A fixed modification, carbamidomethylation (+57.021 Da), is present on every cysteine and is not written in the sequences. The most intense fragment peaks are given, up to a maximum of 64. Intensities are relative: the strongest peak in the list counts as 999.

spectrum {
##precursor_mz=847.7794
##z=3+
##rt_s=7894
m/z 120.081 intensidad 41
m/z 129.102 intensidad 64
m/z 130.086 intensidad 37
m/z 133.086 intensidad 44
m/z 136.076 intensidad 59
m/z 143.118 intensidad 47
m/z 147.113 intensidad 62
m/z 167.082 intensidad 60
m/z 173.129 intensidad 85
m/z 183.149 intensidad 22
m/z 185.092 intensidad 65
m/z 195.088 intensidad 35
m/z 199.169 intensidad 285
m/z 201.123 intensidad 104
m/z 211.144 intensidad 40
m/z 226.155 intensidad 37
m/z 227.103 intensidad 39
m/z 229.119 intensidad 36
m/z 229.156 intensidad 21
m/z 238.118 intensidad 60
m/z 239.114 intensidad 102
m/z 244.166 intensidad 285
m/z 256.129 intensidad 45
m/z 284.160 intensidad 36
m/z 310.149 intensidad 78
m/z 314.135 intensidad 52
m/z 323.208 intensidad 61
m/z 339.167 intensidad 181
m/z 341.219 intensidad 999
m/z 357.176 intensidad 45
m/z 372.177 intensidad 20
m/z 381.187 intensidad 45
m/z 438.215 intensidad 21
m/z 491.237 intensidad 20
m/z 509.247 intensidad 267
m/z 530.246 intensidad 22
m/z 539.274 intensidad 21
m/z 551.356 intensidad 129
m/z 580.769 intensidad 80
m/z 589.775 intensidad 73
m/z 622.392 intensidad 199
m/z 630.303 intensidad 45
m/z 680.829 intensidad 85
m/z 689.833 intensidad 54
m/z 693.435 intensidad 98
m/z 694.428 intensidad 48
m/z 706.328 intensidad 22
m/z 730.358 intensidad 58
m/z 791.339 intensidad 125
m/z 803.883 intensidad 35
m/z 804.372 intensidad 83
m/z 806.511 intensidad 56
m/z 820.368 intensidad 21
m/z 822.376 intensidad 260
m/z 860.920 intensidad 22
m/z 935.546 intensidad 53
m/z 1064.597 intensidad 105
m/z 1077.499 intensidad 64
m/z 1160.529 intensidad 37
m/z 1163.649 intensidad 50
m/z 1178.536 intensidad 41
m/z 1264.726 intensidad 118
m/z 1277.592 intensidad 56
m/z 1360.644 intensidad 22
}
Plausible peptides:
1. THAAGAPSEPSATVTVEELAAPLPPK: secure
Modifications: none
Calculated mass: 2540.3122 Da
Error: +1.6 ppm
Protein match: Alpha-1-B glycoprotein (A1BG, A0A8I3MIF9)
Residues: 280-305
Order not shown by the fragments: T1-H2, P7-E9, P10-A12, P22-L23
Ion assignments: y1-H2O at 129.102 | y1-NH3 at 130.086 | y1 at 147.113 | PS-H2O internal at 167.082 | TV-CO internal at 173.129 | PL-CO internal at 183.149 | PS internal at 185.092 | TV internal at 201.123 | PL internal at 211.144 | y2-H2O at 226.155 | EP internal at 227.103 | VE internal at 229.119 | APS-H2O internal at 238.118 | b2 at 239.114 | y2 at 244.166 | APS internal at 256.129 | b3 at 310.149 | PSE internal at 314.135 | y3-H2O at 323.208 | y3 at 341.219 | PSAT internal at 357.176 | EEL internal at 372.177 | b4 at 381.187 | b5 at 438.215 | b6-H2O at 491.237 | b6 at 509.247 | b12-H2O²⁺ at 530.246 | y5 at 551.356 | b13-H2O²⁺ at 580.769 | b13²⁺ at 589.775 | y6 at 622.392 | b14-H2O²⁺ at 630.303 | b15-H2O²⁺ at 680.829 | b15²⁺ at 689.833 | y7 at 693.435 | b16-H2O²⁺ at 730.358 | b17²⁺ at 803.883 | b9-H2O at 804.372 | y8 at 806.511 | b9 at 822.376 | y9 at 935.546 | y10 at 1064.597 | b12 at 1077.499 | b13-H2O at 1160.529 | y11 at 1163.649 | b13 at 1178.536 | y12 at 1264.726 | b14 at 1277.592 | b15-H2O at 1360.644

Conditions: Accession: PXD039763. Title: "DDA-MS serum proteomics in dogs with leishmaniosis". The sample was prepared from Canis lupus familiaris. Pooled serum digested with trypsin, optionally ProteoMiner-enriched or SCX-fractionated (100, 200, 400 mM NH4HCO3); iRT peptides added; nanoLC 120 min gradient, Q Exactive Plus DDA Top10. The sample: material: serum; extract: SCX elution 100 mM NH4HCO3. The sample was digested using trypsin.